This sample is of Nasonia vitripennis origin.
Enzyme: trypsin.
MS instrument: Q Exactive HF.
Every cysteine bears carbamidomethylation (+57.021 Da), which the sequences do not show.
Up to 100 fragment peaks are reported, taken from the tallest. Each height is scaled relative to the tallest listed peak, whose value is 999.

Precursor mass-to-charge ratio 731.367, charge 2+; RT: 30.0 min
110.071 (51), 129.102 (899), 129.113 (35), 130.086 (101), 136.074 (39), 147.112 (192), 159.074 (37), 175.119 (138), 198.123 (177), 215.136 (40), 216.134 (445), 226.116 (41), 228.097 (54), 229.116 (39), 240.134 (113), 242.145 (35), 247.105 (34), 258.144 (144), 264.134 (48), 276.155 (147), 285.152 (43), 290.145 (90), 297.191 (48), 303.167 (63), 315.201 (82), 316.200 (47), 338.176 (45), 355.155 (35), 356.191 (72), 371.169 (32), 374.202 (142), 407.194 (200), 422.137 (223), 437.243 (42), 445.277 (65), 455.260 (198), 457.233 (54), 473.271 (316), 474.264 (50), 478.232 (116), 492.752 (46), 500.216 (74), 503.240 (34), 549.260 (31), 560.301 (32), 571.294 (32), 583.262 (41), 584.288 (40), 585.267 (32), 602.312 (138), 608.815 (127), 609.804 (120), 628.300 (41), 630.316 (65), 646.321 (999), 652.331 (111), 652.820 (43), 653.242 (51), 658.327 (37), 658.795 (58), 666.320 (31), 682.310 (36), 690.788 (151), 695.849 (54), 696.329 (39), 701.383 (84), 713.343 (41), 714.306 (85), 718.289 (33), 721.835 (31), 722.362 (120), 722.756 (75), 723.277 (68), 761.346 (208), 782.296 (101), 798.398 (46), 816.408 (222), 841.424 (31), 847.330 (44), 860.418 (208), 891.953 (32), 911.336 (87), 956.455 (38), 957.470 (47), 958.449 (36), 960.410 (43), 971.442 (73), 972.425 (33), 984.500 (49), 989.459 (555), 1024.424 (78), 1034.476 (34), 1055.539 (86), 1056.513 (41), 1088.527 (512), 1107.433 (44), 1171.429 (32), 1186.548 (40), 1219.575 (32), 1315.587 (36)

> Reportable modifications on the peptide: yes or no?
No.

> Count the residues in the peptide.
14 residues long.

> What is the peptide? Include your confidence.
- ASSKVEVDPAAMEK	99%

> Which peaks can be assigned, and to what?
646.32 is y6; 129.10 is y1-H2O; 989.46 is y9; 1088.53 is y10; 216.13 is internal SK; 473.27 is b5; 816.41 is b8; 860.42 is y8; 761.35 is y7; 407.19 is y3; 455.26 is b5-H2O; 147.11 is y1; 198.12 is internal SK-H2O; 276.16 is y2; 258.14 is y2-H2O; 374.20 is b4; 602.31 is b6; 608.82 is y11++; 722.36 is parent-H2O++; 478.23 is y4; 240.13 is internal PAA; 652.33 is y12++; 130.09 is y1-NH3; 1055.54 is b11; 701.38 is b7; 315.20 is internal SKV; 500.22 is internal PAAME; 971.44 is y9-H2O; 356.19 is b4-H2O; 445.28 is a5; 303.17 is internal SSK; 457.23 is b9++; 695.85 is y13++; 228.10 is b3-H2O; 984.50 is b10; 297.19 is internal SKV-H2O; 492.75 is b10++; 798.40 is b8-H2O; 229.12 is internal VE; 159.07 is b2; 972.43 is y9-NH3

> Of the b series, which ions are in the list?
b2, b4, b5, b6, b7, b8, b9, b10 and b11.

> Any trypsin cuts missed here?
1, after K4.